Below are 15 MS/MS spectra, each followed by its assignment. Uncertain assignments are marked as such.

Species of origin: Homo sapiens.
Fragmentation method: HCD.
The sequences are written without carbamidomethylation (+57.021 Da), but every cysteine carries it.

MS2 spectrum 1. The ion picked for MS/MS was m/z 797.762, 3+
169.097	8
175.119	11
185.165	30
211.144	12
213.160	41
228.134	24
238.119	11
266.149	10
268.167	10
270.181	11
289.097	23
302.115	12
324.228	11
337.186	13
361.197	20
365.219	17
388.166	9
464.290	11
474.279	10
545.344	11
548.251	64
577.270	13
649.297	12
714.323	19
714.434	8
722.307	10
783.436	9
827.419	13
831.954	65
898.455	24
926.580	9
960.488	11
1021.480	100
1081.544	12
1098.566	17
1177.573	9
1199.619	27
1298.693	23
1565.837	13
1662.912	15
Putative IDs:
  VLVQCQPPAVVTSLALHSEWR as its M+1 isotope - 90%
Mods: only the fixed ones
Chemical formula: C107H172N30O30S
Ion assignments: y15++ (831.954); b2+ (213.160); a2+ (185.165); y10+ (1199.619); y7+ (898.455); internal-VQ (228.134); internal-QC (289.097); y11+ (1298.693); y2+ (361.197); y5+ (714.323); y9+ (1098.566); internal-PPAV (365.219); y15+ (1662.912); y14+ (1565.837); y6+ (827.419); y4+ (577.270); y9-NH3+ (1081.544); internal-AVV (270.181); internal-PPAVV (464.290); y1+ (175.119); internal-PAV (268.167); internal-PPA (266.149); internal-VQC (388.166); y14++ (783.436); internal-PA (169.097)

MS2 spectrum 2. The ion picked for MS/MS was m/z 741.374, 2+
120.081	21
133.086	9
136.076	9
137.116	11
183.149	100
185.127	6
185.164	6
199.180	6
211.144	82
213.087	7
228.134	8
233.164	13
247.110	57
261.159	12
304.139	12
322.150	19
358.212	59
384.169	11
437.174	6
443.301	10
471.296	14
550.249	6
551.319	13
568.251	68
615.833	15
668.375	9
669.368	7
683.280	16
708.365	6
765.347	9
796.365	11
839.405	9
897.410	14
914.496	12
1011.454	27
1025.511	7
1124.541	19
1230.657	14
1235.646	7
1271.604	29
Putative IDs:
  PIFLNTIDPSHPM - 99%
Mods: none
Chemical formula: C68H104N16O19S
Ion assignments: a2+ (183.149); b2+ (211.144); y5+ (568.251); b3+ (358.212); y2+ (247.110); y11+ (1271.604); y9+ (1011.454); Imm-F (120.081); internal-PSH (322.150); y10+ (1124.541); y6+ (683.280); y8+ (897.410); b4+ (471.296); internal-IF-CO (233.164); internal-PSH-H2O (304.139); internal-IF (261.159); b8+ (914.496); y3+ (384.169); y7+ (796.365); a4+ (443.301); b6-H2O+ (668.375); internal-LN (228.134); b11+ (1235.646); internal-DP (213.087); internal-DPSH (437.174)

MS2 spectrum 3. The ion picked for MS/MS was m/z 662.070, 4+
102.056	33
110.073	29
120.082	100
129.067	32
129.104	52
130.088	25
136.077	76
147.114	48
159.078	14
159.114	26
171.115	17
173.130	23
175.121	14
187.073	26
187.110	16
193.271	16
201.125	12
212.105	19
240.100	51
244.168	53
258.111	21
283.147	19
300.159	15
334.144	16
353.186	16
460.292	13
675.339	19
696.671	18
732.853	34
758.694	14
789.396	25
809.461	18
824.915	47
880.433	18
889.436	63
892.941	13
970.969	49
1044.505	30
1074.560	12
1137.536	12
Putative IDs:
  EQLGEFYEALDCLRIPKSDVVY as its M+1 isotope - 60%
Ion assignments: Imm-F (120.082); Imm-Y (136.077); b2-H2O+ (240.100); a1+ (102.056); b2+ (258.111); b3-H2O+ (353.186); y19+++ (758.694)

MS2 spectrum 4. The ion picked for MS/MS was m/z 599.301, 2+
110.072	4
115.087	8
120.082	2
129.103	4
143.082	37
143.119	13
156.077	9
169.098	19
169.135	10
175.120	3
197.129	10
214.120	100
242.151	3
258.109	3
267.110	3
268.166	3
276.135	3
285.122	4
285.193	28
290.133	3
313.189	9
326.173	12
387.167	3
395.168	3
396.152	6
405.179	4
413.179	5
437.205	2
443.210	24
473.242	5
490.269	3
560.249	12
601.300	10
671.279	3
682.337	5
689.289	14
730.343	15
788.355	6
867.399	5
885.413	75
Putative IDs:
  AAAVPVEFQEH - 99%
Mods: none
Chemical formula: C54H80N14O17
Ion assignments: b3+ (214.120); y7+ (885.413); b2+ (143.082); a4+ (285.193); y7++ (443.210); internal-PVEFQE (730.343); y5+ (689.289); y4+ (560.249); internal-PVE (326.173); internal-VP-CO (169.135); internal-VP (197.129); internal-PVEFQ (601.300); y1+ (156.077); b4+ (313.189); a2+ (115.087); y6+ (788.355); y3-NH3+ (396.152); y3+ (413.179); internal-PVEF (473.242); y7-H2O+ (867.399); y2+ (285.122); internal-EFQ (405.179); Imm-H (110.072); y2-H2O+ (267.110); internal-QE (258.109); internal-EFQ-H2O (387.167); y5-H2O+ (671.279); internal-AVP (268.166); internal-FQ (276.135); internal-AAV (242.151); y3-H2O+ (395.168); Imm-F (120.082)

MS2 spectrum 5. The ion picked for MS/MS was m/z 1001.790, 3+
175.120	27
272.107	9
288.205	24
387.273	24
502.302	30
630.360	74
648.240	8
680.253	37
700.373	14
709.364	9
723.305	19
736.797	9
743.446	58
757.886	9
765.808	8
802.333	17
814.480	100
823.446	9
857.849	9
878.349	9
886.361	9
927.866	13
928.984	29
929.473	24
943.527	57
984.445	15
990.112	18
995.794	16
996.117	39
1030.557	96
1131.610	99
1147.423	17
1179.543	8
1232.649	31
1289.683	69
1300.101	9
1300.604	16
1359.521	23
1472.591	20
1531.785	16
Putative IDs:
  ASMDNENM[Oxidation]HTPDIGGQGTTSEAIQDVIR - 95%
Mods: oxidation on M8
Chemical formula: C120H195N37O49S2
Ion assignments: y7+ (814.480); y10+ (1131.610); y9+ (1030.557); y5+ (630.360); y12+ (1289.683); y6+ (743.446); y8+ (943.527); prec-NH3+++ (996.117); b12++ (680.253); y11+ (1232.649); y4+ (502.302); y18++ (928.984); y1+ (175.120); y3+ (387.273); y2+ (288.205); b12+ (1359.521); b13+ (1472.591); b10+ (1147.423); y15+ (1531.785); y24++ isotope (1300.604); prec-H2O+++ (995.794); y13-H2O++ (700.373); b18-H2O++ (927.866); b3-H2O+ (272.107); b13++ (736.797); b16++ (857.849); y15-NH3++ (757.886); b17++ (886.361); y13++ (709.364); y24++ (1300.101); b6+ (648.240)

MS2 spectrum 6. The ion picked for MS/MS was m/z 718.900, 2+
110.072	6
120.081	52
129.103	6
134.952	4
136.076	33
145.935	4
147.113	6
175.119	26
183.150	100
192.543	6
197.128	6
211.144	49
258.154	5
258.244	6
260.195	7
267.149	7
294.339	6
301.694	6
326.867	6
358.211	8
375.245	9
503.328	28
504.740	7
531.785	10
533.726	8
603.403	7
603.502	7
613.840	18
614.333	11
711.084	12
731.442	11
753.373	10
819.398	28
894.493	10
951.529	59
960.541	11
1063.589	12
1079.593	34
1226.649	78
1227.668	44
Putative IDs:
  PIFQGYIDSLKR - 99%
Mods: none
Chemical formula: C67H105N17O18
Ion assignments: a2+ (183.150); y10+ (1226.649); y8+ (951.529); Imm-F (120.081); b2+ (211.144); y9+ (1079.593); Imm-Y (136.076); y4+ (503.328); y1+ (175.119); y10++ (613.840); y6+ (731.442); y7+ (894.493); y9-NH3++ (531.785); b3+ (358.211)

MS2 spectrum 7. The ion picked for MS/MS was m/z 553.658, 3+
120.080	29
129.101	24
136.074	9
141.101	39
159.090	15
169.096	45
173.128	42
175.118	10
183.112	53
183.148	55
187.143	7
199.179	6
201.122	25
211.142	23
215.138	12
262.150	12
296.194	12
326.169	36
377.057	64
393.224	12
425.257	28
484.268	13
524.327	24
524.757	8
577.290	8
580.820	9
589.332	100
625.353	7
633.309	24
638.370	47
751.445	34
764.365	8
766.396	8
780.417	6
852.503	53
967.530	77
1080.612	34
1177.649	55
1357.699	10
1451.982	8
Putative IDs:
  VTLPAPLDTINVHLR - 99%
Mods: none
Chemical formula: C75H127N21O21
Ion assignments: y10++ (589.332); y8+ (967.530); internal-LP-CO (183.148); y10+ (1177.649); y7+ (852.503); b2-H2O+ (183.112); y5+ (638.370); internal-PA (169.096); a2+ (173.128); internal-PA-CO (141.101); internal-PLD (326.169); y6+ (751.445); y9+ (1080.612); y3+ (425.257); b2+ (201.122); y4+ (524.327); internal-LP (211.142); y8++ (484.268); internal-TL (215.138); b3-H2O+ (296.194); y1+ (175.118); y10-NH3++ (580.820); internal-TL-CO (187.143)

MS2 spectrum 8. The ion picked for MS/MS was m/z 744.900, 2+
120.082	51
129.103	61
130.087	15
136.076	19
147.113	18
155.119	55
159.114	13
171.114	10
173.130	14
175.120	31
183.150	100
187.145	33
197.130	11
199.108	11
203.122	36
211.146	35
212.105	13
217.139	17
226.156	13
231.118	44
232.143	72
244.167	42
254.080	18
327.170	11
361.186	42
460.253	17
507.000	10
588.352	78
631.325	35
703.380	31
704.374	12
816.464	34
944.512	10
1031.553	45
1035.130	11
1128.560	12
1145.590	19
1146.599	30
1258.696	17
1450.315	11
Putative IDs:
  VMINSQLDKVEGR - 99%
Mods: none
Chemical formula: C62H109N19O21S
Ion assignments: y5+ (588.352); y2+ (232.143); y9+ (1031.553); b2+ (231.118); y3+ (361.186); a2+ (203.122); y7+ (816.464); y1+ (175.120); y6+ (703.380); y10+ (1145.590); y11+ (1258.696); y4+ (460.253); y10-NH3+ (1128.560); y8+ (944.512)

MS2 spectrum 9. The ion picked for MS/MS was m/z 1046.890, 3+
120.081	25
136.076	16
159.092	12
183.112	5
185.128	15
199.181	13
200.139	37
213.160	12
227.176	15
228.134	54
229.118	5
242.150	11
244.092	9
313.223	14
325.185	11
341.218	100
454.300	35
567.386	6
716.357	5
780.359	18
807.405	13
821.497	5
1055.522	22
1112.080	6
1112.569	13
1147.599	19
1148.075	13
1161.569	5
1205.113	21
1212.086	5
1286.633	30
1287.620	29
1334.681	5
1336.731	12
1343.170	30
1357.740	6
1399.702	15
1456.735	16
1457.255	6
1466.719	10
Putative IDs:
  NLLILYDAIGTLADSVGHHLNKPEYIQM - 90%
Mods: none
Chemical formula: C142H224N36O42S
Ion assignments: b3+ (341.218); b2+ (228.134); a2+ (200.139); b4+ (454.300); y24++ (1343.170); y23++ (1286.633); y19++ (1055.522); y6+ (780.359); Imm-Y (136.076); internal-LL (227.176); y25++ (1399.702); internal-AI (185.128); a3+ (313.223); internal-LL-CO (199.181); internal-IQ (242.150); y12+ (1466.719); b5+ (567.386)

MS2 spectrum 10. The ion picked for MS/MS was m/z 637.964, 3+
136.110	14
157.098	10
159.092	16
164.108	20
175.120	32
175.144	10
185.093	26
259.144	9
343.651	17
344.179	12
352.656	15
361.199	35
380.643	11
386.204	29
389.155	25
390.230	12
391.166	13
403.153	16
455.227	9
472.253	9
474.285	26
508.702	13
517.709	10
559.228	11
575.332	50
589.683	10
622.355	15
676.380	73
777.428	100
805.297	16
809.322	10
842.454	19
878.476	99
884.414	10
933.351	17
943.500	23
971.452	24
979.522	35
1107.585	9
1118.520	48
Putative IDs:
  [Acetyl]-GLSCANCQTTTTTLWR - 99%
Mods: acetylation on the N-terminus
Chemical formula: C78H126N24O28S2
Ion assignments: y6+ (777.428); y7+ (878.476); y5+ (676.380); y4+ (575.332); y2+ (361.199); y8+ (979.522); y1+ (175.120); y3+ (474.285); b8+ (933.351); b7+ (805.297); Imm-W (159.092); y9+ (1107.585)

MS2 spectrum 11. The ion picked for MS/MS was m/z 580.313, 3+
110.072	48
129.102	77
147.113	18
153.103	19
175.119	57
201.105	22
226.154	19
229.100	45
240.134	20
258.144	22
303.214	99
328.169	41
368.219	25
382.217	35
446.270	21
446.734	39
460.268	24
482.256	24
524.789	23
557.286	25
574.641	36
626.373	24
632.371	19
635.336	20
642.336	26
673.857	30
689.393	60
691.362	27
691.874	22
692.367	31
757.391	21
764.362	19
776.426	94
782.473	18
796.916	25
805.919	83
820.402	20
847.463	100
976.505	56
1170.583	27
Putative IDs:
  KPMVLGHEASGTVEKVG - 90%
Mods: none
Chemical formula: C75H127N21O24S
Ion assignments: y9+ (847.463); y8+ (776.426); y16++ (805.919); y7+ (689.393); y10+ (976.505); Imm-H (110.072); internal-PM (229.100); internal-PMV (328.169); b8++ (446.734); prec-NH3+++ (574.641); b7++ (382.217); y12+ (1170.583); y13++ (642.336); y11++ (557.286); y16-H2O++ (796.916); b9++ (482.256); b6+ (626.373); y14++ (691.874); internal-PM-CO (201.105); internal-EK (258.144); y15++ (757.391); internal-EK-H2O (240.134); internal-PMVLGH (635.336); b2+ (226.154); y6+ (632.371)

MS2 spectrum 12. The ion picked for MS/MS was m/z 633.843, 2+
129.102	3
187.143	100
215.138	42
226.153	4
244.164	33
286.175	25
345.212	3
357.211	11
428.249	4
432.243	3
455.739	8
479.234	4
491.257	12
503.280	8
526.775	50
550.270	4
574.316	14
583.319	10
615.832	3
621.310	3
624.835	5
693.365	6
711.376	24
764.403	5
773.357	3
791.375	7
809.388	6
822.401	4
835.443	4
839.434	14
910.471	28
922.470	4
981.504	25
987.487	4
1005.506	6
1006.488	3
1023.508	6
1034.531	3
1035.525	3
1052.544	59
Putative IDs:
  TIAAAQHAASTPK - 99%
Mods: none
Chemical formula: C54H91N17O18
Ion assignments: a2+ (187.143); y11+ (1052.544); y11++ (526.775); b2+ (215.138); y2+ (244.164); y9+ (910.471); y10+ (981.504); b3+ (286.175); y7+ (711.376); y8+ (839.434); y6+ (574.316); y10++ (491.257); b4+ (357.211); y12++ (583.319); y5+ (503.280); y9++ (455.739); b7+ (693.365); b11-H2O+ (1005.506); b11+ (1023.508); prec-H2O++ (624.835); b8+ (764.403); b10+ (922.470); b5+ (428.249); b9+ (835.443); y2-H2O+ (226.153); y8-NH3+ (822.401); y1-H2O+ (129.102); y3+ (345.212); y11-NH3+ (1035.525); y4+ (432.243); y11-H2O+ (1034.531); b11-NH3+ (1006.488)

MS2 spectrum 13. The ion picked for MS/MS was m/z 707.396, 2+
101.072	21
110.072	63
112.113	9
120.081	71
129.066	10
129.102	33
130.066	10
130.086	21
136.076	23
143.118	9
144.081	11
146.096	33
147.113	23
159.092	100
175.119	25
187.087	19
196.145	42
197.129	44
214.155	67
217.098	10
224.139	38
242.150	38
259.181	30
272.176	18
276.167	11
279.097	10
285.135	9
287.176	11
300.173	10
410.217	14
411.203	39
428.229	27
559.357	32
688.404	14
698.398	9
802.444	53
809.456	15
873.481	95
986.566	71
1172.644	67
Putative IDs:
  QLWLANEGLITR - 99%
Mods: none
Chemical formula: C64H104N18O18
Ion assignments: Imm-W (159.092); y8+ (873.481); y9+ (986.566); a2+ (214.155); y10+ (1172.644); y7+ (802.444); b3-NH3+ (411.203); b2-H2O+ (224.139); b2+ (242.150); y5+ (559.357); b3+ (428.229); y1+ (175.119); a1+ (101.072); internal-LW-CO (272.176); b3-H2O+ (410.217); y6+ (688.404); y2+ (276.167); internal-LW (300.173); prec-H2O++ (698.398)

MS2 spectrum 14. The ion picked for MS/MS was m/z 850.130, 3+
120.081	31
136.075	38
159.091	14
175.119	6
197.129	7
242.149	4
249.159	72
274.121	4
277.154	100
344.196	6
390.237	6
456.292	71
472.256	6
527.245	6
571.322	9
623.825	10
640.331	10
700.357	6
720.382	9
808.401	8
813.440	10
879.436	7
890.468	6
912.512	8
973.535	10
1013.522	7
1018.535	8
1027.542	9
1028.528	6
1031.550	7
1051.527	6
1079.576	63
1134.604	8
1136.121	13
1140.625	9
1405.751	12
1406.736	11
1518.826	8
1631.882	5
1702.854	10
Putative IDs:
  YLLPDTNVLLHQIDVLEDPAIR as its M+1 isotope - 90%
Mods: none
Chemical formula: C116H187N29O35
Ion assignments: b2+ (277.154); a2+ (249.159); y4+ (456.292); y19++ (1079.576); Imm-Y (136.075); y20++ (1136.121); y12+ (1405.751); y7+ (813.440); internal-PDTNVL (640.331); y17++ (973.535); y10+ (1140.625); y9+ (1027.542); y5+ (571.322); y13+ (1518.826); y8+ (912.512); internal-PDTNV (527.245); y6+ (700.357); b3+ (390.237); y1+ (175.119); internal-QI (242.149)

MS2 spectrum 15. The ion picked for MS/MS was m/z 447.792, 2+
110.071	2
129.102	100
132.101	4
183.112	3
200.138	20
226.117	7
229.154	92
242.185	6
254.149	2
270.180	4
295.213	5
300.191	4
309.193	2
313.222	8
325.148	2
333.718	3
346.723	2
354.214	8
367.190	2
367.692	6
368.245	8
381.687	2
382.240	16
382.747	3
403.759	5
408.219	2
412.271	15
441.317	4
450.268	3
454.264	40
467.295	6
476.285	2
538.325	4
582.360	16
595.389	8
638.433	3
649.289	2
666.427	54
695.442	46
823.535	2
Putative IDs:
  AKLKPGAPL - 99%
Mods: none
Chemical formula: C42H75N11O10
Ion assignments: y2+ (229.154); b7+ (666.427); y7+ (695.442); y5+ (454.264); b2+ (200.138); b8++ (382.240); y6+ (582.360); y8++ (412.271); internal-KPGA (354.214); b3+ (313.222); b6+ (595.389); internal-PGA (226.117); internal-KL (242.185); b3-H2O+ (295.213); y8-NH3++ (403.759); y1+ (132.101); b4+ (441.317); y3+ (300.191); b7++ (333.718); b2-NH3+ (183.112); a7+ (638.433); y8+ (823.535)